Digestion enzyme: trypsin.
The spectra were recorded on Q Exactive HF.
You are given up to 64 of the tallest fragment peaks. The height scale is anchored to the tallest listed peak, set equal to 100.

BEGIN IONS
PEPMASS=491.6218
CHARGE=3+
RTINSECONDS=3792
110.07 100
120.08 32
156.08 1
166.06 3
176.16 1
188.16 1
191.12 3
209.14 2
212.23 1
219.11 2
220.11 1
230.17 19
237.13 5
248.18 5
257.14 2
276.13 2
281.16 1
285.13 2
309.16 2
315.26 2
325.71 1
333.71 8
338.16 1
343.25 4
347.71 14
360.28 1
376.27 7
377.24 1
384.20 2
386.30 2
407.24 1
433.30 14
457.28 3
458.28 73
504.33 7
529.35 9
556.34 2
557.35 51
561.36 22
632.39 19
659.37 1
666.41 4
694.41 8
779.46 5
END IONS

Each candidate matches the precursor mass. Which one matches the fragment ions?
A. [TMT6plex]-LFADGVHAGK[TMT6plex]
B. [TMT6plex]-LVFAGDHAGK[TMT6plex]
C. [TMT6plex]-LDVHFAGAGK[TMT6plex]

C - [TMT6plex]-LDVHFAGAGK[TMT6plex].

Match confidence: 0.99
Ions assigned: y1 376.27 | y2 433.30 | y3 504.33 | y4 561.36 | y5 632.39 | y6 779.46 | b1 343.25 | b2 458.28 | b3 557.35 | b4 694.41 | b4^2+ 347.71 | a1 315.26 | a3 529.35 | a4 666.41 | internal FA-CO 191.12 | internal VH-CO 209.14 | internal FA 219.11 | internal VH 237.13 | internal HF-CO 257.14 | internal FAG 276.13 | internal HF 285.13 | internal VHF 384.20 | imm H 110.07 | imm F 120.08 | whole tag 230.17